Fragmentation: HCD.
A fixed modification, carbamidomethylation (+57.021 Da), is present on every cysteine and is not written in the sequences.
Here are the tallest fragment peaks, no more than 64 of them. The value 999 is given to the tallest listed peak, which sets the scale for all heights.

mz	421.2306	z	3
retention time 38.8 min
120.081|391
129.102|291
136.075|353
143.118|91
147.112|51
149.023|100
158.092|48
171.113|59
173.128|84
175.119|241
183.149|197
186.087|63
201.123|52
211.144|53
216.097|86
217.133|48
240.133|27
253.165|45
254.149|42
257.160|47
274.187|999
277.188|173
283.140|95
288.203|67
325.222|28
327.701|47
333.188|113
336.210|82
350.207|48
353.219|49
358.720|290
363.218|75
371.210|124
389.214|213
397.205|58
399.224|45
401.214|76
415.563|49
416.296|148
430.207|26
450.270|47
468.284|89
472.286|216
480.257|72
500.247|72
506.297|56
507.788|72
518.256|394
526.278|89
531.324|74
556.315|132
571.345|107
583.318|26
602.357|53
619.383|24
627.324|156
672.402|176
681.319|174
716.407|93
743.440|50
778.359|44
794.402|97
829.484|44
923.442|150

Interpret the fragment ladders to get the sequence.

The precursor's neutral mass is 1260.670 Da, given m/z 421.2306 and charge 3+.

Beginning at water plus a proton (19.018), read the y ions from the C-terminus:
y1 175.119: +156.101 = R
y2 274.187: +99.068 = V
y3 389.214: +115.027 = D
y4 518.256: +129.042 = E
y5 681.319: +163.063 = Y
y6 794.402: +113.083 = L/I
y7 923.442: +129.040 = E
MH+ - last y ion: 338.24 = an unread stretch

Start at 1.007 (a proton) and follow the b series from the N-terminus:
b2 211.144: +210.137 = tentatively L/I + P, order unknown
b4 468.284: +257.140 = tentatively E + K, or R + T, order unknown

Given the precursor mass, the b ion at 211.144 and the y ion at 923.442 break bonds that are 128.10 apart: K

Combined: <gap 210.137>KELYEDVR. These steps give only the mass of each gap. Leu and Ile weigh the same, so both are written L.

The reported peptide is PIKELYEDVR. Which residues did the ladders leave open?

- PI: calculated 210.137, observed 210.137
Its calculated mass is 1260.671 Da, and the precursor gives 1260.670.

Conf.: near certain, 99%
Peak assignments:
136.08  Imm-Y
158.09  y(1)-17
175.12  y(1)
183.15  a(2)
211.14  b(2)
257.16  y(2)-17
274.19  y(2)
389.21  y(3)
450.27  b(4)-18
468.28  b(4)
500.25  y(4)-18
518.26  y(4)
526.28  y(8)(2+)
681.32  y(5)
794.40  y(6)
923.44  y(7)